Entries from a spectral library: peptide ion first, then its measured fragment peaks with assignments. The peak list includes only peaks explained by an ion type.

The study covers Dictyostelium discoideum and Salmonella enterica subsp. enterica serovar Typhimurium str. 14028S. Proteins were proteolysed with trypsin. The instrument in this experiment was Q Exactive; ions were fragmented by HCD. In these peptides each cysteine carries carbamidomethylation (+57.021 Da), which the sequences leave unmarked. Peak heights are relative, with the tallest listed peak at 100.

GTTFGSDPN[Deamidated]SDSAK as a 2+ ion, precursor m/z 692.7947
120.08 18 immonium F
129.10 8 y1-H2O
147.11 9 y1
159.08 5 b2
205.10 6 int FG
221.13 24 int TF-CO
242.11 39 b3-H2O
249.12 9 int TF
305.18 5 y3
389.18 4 b4-H2O
507.24 10 y5
701.30 8 y7-H2O
719.32 100 y7
834.34 7 y8
921.37 22 y9
978.39 41 y10
1125.46 16 y11
Confidence in the match: 98%

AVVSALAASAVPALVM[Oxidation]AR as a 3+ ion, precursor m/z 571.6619
141.10 23 int PA-CO
143.12 63 a2
169.10 29 int PA
171.11 45 b2
175.12 8 y1
187.11 5 int VS
197.13 5 int VP
240.13 5 int VSA-H2O
258.14 8 int VSA
270.18 6 b3
282.18 9 int PAL
329.18 6 int ASAV
339.20 5 b4-H2O
343.20 15 int SALA
355.22 5 y7-CH4SO²⁺
387.22 67 y7²⁺
410.24 7 b5-H2O
492.26 9 y4
541.33 21 b6
605.34 31 y5
612.37 27 b7
676.37 20 y6
683.40 10 b8
709.43 100 y7-CH4SO
752.42 16 b9-H2O
773.43 99 y7
Confidence in the match: 99%

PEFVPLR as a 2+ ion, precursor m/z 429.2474
102.06 2 immonium E
120.08 88 immonium F
158.09 2 y1-NH3
175.12 25 y1
183.15 4 int PL-CO
199.11 61 a2
211.14 5 int PL
227.10 53 b2
271.18 2 y2-NH3
277.12 2 int EF
288.20 2 y2
367.24 2 y3-H2O
368.23 26 y3-NH3
374.17 18 b3
385.25 42 y3
420.24 2 precursor-H2O²⁺
445.24 3 a4
467.29 2 y4-NH3
473.24 3 b4
484.32 22 y4
631.39 100 y5
742.42 6 y6-H2O
760.43 71 y6
Confidence in the match: 99%